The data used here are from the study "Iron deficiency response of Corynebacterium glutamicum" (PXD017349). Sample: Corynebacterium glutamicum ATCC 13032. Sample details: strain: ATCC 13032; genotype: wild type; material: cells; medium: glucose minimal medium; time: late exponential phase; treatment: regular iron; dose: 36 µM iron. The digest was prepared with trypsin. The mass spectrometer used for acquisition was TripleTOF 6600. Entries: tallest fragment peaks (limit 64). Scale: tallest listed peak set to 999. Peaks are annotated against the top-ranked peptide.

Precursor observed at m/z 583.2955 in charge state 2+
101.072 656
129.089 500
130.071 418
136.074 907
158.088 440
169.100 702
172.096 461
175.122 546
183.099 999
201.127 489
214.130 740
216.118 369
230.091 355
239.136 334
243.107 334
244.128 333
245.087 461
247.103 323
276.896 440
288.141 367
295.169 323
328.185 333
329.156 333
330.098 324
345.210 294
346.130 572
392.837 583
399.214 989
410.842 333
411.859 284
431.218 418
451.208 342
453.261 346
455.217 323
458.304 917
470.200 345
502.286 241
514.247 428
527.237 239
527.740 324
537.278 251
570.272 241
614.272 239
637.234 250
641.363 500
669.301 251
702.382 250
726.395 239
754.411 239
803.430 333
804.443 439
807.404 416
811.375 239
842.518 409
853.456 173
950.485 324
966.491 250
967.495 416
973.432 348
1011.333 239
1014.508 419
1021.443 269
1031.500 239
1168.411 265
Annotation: y1 at 175.12, y4 at 458.30, y6 at 702.38, y7 at 803.43, y8 at 966.49, y2-H2O at 214.13, Q immonium at 101.07, Y immonium at 136.07
Likeliest peptide: AQYTEDLLGR, probability 0.90
Modified residues: none; Chemical formula: C50H80N14O18; Matched intensity: 18%; From protein: 2-oxoglutarate dehydrogenase E1/E2 component (odhA, Q8NRC3); Taxon: Corynebacterium glutamicum; Observed mass: 1164.576 Da